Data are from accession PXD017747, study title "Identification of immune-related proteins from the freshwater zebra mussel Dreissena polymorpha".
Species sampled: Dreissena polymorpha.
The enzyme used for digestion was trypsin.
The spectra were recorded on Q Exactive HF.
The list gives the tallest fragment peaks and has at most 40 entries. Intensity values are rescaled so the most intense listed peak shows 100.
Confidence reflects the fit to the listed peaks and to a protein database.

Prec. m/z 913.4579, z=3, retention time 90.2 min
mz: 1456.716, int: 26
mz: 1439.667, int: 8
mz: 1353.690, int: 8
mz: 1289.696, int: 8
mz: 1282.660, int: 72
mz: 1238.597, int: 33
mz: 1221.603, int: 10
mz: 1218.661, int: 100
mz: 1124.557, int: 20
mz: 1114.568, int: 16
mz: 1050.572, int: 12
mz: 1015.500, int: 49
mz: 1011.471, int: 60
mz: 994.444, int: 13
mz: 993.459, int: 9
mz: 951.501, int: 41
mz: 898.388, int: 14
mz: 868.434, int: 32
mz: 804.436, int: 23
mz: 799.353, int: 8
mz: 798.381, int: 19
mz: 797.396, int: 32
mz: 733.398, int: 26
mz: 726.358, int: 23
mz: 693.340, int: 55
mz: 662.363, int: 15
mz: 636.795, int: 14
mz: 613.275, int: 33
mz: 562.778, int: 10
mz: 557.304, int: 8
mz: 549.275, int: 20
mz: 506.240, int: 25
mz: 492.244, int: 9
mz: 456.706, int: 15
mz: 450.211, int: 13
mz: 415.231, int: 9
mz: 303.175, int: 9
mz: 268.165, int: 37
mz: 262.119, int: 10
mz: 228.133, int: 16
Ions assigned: y11-CH4SO 1218.661, y11 1282.660, b10 1011.471, y8 1015.500, y8-CH4SO 951.501, int(PAV) 268.165, y4 613.275, b12 1238.597, y6 797.396, y7 868.434, y6-CH4SO 733.398, b14 1456.716, y7-CH4SO 804.436, y5 726.358, y9-NH3^2 549.275, b11 1124.557, int(LN) 228.133, y9 1114.568, y5-CH4SO 662.363, y3 450.211, b10-NH3 994.444, y9-CH4SO 1050.572, int(NF) 262.119, b10-H2O 993.459, y2 303.175, int(PAVF) 415.231, y12-CH4SO 1289.696, int(PAVFAA) 557.304, y12 1353.690, b14-NH3 1439.667
Candidate: IPDGTGEQNVLNFAPAVFAALYM[Oxidation]QR (confident, 99%)
Modified residues: oxidation on M23
Chemical formula: C123H188N32O37S
Theoretical neutral mass: 2737.3534 Da
Cleavages seen: 13 of 24
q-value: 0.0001
Precursor neutral mass: 2737.352 Da